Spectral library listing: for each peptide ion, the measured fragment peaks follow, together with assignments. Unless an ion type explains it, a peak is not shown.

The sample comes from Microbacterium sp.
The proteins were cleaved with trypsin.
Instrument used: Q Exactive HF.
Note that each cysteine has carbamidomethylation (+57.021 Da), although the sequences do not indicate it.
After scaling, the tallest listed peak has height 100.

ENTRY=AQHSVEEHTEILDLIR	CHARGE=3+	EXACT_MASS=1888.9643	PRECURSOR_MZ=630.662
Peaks
175.119 <100> y1 | 183.077 <58> b2-NH3 | 200.103 <55> b2 | 201.124 <16> int(VE-CO) | 225.098 <48> int(HS) | 229.119 <17> int(VE) |
231.098 <13> int(TE) | 249.099 <12> int(EH-H2O) | 267.110 <10> int(EH) | 319.152 <31> b3-H2O | 337.161 <31> b3 | 401.289 <79> y3 |
516.319 <40> y4 | 742.483 <78> y6 | 871.528 <90> y7 | 972.573 <88> y8
Certainty: secure

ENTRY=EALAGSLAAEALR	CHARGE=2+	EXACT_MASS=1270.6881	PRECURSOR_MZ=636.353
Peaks
157.134 <6> int(AL-CO) | 173.092 <29> a2 | 175.119 <31> y1 | 183.076 <21> b2-H2O | 185.128 <6> int(AL) | 201.087 <73> b2 |
296.160 <28> b3-H2O | 314.170 <30> b3 | 359.239 <7> y3 | 511.252 <7> b6-H2O | 559.318 <26> y5 | 630.359 <39> y6 |
743.439 <26> y7 | 830.474 <29> y8 | 887.497 <100> y9 | 958.531 <71> y10 | 1071.610 <8> y11
Certainty: secure

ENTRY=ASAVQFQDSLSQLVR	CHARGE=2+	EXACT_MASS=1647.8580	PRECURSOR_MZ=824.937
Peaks
120.081 <26> F immonium | 131.081 <3> a2 | 141.066 <7> b2-H2O | 143.118 <19> int(AV-CO) | 159.076 <8> b2 | 171.113 <10> int(AV) |
175.119 <34> y1 | 212.103 <79> b3-H2O | 228.134 <19> int(VQ) | 230.114 <43> b3 | 248.138 <3> int(QF-CO) | 258.146 <3> int(SAV) |
274.188 <12> y2 | 276.133 <9> int(QF) | 299.171 <9> int(AVQ) | 301.187 <34> a4 | 329.182 <24> b4 | 387.272 <7> y3 |
457.239 <7> b5 | 515.332 <8> y4 | 602.360 <21> y5 | 604.310 <8> b6 | 715.445 <8> y6 | 802.475 <40> y7 |
917.504 <43> y8 | 1027.557 <3> y9-H2O | 1028.536 <7> y9-NH3 | 1045.565 <56> y9 | 1192.633 <100> y10 | 1302.689 <8> y11-H2O |
1303.667 <23> y11-NH3 | 1320.693 <61> y11
Certainty: secure